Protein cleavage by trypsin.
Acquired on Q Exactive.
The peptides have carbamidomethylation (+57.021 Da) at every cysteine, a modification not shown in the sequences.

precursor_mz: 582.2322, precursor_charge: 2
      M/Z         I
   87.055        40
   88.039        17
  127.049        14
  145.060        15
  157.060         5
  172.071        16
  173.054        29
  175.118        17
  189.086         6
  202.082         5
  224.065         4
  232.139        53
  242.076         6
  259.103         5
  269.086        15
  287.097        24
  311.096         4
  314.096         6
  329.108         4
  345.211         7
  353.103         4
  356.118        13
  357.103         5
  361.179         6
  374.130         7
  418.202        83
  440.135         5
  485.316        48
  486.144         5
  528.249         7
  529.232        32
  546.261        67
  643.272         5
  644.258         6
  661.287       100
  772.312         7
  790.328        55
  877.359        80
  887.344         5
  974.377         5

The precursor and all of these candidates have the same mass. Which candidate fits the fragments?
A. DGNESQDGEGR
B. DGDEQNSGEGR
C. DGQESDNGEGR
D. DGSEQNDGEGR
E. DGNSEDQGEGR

E, i.e. DGNSEDQGEGR.

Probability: 0.99
Peak identities:
  87.055 immonium N
  88.039 a1
  145.060 a2
  172.071 internal GN
  173.054 b2
  175.118 y1
  202.082 internal NS
  232.139 y2
  259.103 a3
  269.086 b3-H2O
  287.097 b3
  356.118 b4-H2O
  357.103 b4-NH3
  361.179 y3
  374.130 b4
  418.202 y4
  486.144 b5-NH3
  528.249 y5-H2O
  529.232 y5-NH3
  546.261 y5
  643.272 y6-H2O
  644.258 y6-NH3
  661.287 y6
  772.312 y7-H2O
  790.328 y7
  877.359 y8
  974.377 y9-NH3